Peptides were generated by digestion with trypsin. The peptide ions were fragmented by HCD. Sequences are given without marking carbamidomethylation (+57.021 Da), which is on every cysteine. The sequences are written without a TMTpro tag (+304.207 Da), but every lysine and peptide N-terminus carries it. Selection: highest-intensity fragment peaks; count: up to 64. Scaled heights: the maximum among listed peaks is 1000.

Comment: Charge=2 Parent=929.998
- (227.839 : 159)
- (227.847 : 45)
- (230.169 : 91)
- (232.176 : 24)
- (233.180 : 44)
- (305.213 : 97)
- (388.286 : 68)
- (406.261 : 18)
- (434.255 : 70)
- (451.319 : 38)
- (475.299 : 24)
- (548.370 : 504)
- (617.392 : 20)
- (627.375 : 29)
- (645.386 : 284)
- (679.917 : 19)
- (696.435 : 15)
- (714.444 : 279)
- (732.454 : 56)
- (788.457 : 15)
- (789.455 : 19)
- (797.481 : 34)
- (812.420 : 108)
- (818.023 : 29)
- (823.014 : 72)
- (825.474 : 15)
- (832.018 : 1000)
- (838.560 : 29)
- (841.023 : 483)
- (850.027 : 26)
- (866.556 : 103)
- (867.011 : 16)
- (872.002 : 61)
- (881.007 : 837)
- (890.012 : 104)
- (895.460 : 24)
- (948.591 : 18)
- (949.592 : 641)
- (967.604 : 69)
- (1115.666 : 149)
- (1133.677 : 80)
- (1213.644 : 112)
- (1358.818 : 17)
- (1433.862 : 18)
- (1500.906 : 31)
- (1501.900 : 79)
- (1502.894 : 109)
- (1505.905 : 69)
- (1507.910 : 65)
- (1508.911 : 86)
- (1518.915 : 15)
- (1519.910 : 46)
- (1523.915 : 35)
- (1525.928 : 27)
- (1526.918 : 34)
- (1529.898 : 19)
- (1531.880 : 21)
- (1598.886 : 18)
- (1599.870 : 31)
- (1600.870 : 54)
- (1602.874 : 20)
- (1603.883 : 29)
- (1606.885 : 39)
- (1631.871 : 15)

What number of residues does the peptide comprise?
7 residues in total.

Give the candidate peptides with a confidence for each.
- EKT(+79.97)PS(+79.97)PK - 99%

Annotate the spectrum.
whole tag (305.21), a1 (406.26), b1 (434.26), y1 (451.32), y2 (548.37), y3-98 (617.39), y4-98 (714.44), y4 (812.42), a2 (838.56), b2 (866.56), p-98(2+) (881.01), y5-98 (895.46), b3-98 (949.59), b5-98 (1213.64)

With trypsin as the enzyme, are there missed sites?
1 (after K2).

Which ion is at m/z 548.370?
m/z 548.370 corresponds to y2, i.e. the last 2 residues (PK), charge 1+.

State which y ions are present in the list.
y1, y2 and y4.

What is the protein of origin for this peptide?
Nuclear ubiquitous casein and cyclin-dependent kinase substrate 1 (NUCKS1, Q9H1E3), residues 200 to 206.